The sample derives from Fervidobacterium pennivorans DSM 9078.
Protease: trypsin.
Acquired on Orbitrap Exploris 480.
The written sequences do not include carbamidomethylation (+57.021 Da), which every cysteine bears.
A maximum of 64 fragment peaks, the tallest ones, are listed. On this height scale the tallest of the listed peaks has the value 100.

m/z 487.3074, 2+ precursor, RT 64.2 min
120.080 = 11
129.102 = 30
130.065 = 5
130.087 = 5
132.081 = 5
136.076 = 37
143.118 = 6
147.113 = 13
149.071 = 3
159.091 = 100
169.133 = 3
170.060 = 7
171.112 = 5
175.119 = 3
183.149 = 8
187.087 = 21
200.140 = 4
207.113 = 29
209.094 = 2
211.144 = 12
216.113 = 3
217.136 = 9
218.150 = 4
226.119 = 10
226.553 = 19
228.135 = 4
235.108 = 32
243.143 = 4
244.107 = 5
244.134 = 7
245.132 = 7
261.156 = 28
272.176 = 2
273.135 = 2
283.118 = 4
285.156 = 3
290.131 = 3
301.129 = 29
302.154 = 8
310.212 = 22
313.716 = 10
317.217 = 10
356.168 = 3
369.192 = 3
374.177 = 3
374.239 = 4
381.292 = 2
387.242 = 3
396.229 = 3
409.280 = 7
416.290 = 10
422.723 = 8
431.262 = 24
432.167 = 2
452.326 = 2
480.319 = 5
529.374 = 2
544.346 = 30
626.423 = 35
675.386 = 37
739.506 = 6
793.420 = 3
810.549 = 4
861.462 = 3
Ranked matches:
  YAIPIVVAK - firm
PTMs: none
Monoisotopic mass: 972.6008 Da
Backbone bonds with an ion: 8 of 8
Fragment ions: 147.11 = y1; 218.15 = y2; 317.22 = y3; 416.29 = y4; 529.37 = y5; 626.42 = y6; 313.72 = y6^2+; 739.51 = y7; 810.55 = y8; 235.11 = b2; 129.10 = y1-H2O; 130.09 = y1-NH3; 200.14 = y2-H2O; 207.11 = a2; 310.21 = int. PIV; 409.28 = int. PIVV; 480.32 = int. PIVVA; 136.08 = Imm-Y